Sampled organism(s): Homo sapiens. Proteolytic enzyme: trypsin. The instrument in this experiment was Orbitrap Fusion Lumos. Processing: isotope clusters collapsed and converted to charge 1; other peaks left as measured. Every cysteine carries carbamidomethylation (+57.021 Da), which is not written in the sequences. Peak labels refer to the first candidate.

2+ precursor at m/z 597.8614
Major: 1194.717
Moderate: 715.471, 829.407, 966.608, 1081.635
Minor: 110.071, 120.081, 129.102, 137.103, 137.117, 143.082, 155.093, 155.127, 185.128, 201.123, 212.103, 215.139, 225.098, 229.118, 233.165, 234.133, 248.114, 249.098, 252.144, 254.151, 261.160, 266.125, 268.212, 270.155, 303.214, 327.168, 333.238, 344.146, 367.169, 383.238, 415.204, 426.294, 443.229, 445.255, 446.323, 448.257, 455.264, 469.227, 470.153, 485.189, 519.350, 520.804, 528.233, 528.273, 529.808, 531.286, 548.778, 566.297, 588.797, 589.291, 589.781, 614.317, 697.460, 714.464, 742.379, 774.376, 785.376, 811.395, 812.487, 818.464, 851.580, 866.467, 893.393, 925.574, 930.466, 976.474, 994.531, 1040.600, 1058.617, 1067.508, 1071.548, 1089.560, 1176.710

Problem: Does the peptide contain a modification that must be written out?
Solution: Yes, the peptide carries a heavy SILAC label on K4, a heavy SILAC label on K7 and a heavy SILAC label on K10.

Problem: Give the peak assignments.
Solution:
155.127 y1 +K[Label:13C(6)15N(2)]
270.155 y2 +D
383.238 y3 +I
519.350 y4 +K[Label:13C(6)15N(2)]
715.471 y6 +PV
851.580 y7 +K[Label:13C(6)15N(2)]
426.294 y7++
966.608 y8 +D
1081.635 y9 +D
229.118 b2 +ID
344.146 b3 +D
812.487 b7
925.574 b8 +I
1040.600 b9 +D
520.804 b9++
137.117 y1-H2O
252.144 y2-H2O
697.460 y6-H2O
201.123 a2
1194.717 prec
333.238 int. K[Label:13C(6)15N(2)]PV
367.169 int. DDK[Label:13C(6)15N(2)]
446.323 int. PVK[Label:13C(6)15N(2)]I

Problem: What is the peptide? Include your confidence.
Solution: IDDK[Label:13C(6)15N(2)]PVK[Label:13C(6)15N(2)]IDK[Label:13C(6)15N(2)]
Reliability: 99%